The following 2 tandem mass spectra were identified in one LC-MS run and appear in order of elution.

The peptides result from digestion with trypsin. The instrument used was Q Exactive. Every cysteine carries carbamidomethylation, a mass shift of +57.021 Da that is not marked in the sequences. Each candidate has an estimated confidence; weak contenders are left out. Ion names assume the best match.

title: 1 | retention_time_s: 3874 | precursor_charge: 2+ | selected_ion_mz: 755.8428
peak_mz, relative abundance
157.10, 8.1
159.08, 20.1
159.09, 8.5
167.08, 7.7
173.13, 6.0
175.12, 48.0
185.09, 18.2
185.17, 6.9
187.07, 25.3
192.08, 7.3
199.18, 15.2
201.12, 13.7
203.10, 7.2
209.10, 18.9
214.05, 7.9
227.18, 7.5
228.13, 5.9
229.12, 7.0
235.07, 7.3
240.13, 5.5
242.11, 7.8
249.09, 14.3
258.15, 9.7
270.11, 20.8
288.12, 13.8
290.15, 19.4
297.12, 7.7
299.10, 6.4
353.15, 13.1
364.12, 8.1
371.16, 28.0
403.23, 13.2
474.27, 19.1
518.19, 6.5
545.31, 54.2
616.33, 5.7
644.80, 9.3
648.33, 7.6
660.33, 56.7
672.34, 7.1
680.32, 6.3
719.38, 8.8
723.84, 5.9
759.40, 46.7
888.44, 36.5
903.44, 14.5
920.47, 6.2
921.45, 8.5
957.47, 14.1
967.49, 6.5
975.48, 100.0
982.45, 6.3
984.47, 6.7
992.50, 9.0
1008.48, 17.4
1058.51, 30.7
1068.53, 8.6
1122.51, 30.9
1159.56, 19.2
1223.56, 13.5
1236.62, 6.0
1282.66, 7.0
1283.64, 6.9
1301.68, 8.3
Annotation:
y1 +R: 175.12
y2 +D: 290.15
y3 +I: 403.23
y4 +A: 474.27
y10: 1122.51
y11 +T: 1223.56
b2 +DA: 187.07
b3 +T: 288.12
b3-H2O: 270.11
b4-H2O: 371.16
a2: 159.08
Peptide matches:
#1 DATTMSEVDSAIDR | 0.95
Mods: none | Chemical formula: C59H99N17O27S | Calculated mass: 1509.6617 Da | Precursor error: +6.2 ppm | Backbone bonds with an ion: 7 of 13 | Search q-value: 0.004 | Order not fixed by the main ion series: D1-A2, M5-S10

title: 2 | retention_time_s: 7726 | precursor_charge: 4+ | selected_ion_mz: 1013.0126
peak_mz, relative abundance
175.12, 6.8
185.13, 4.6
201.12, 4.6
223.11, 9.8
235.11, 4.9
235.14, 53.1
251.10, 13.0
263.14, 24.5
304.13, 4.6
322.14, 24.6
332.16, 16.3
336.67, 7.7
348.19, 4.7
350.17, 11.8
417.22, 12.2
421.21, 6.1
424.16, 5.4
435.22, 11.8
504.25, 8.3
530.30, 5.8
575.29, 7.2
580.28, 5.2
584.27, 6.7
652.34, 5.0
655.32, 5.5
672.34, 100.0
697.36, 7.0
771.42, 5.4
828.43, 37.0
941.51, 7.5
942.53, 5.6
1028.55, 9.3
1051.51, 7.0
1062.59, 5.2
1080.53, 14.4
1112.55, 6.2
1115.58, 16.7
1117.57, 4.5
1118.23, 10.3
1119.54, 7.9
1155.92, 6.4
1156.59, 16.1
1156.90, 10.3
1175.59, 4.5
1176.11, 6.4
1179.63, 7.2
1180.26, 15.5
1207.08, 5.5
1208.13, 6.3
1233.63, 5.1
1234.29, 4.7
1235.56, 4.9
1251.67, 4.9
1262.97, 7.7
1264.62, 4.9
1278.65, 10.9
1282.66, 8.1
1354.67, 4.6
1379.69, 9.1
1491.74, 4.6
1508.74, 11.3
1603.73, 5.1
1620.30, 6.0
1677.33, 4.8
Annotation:
y1 +R: 175.12
y4 +GNA: 417.22
y5 +S: 504.25
y6 +A: 575.29
y7 +P: 672.34
y7(2+): 336.67
y8 +V: 771.42
y9 +G: 828.43
y10 +L: 941.51
y11 +S: 1028.55
y12 +S: 1115.58
y13 +Y: 1278.65
y14 +T: 1379.69
y15 +E: 1508.74
y22(2+): 1175.59
y30(3+): 1051.51
y31(2+) +S: 1620.30
y31(3+): 1080.53
y32(3+) +L: 1118.23
y33(3+) +L: 1155.92
y36(3+) +SYA: 1262.97
b2 +YV: 263.14
b3 +S: 350.17
b5 +YA: 584.27
b6 +L: 697.36
b22(2+): 1207.08
y7-NH3: 655.32
b3-H2O: 332.16
a2: 235.14
internal AL: 185.13
internal LS: 201.12
internal SY-CO: 223.11
internal YA: 235.11
internal SY: 251.10
internal SYA-H2O: 304.13
internal SYA: 322.14
internal YAL: 348.19
internal VSYA: 421.21
internal SYAL: 435.22
Peptide matches:
#1 YVSYALLSGDSSVLEDRCLNGLKETYSSLGVPASGNAR | 0.99
Mods: only the fixed ones | Chemical formula: C174H278N48O61S | Calculated mass: 4047.9848 Da | Precursor error: +9.0 ppm | Backbone bonds with an ion: 21 of 37 | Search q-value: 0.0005 | Order not fixed by the main ion series: Y1-V2, Y4-A5, G9-D16, R17-L22, G35-A37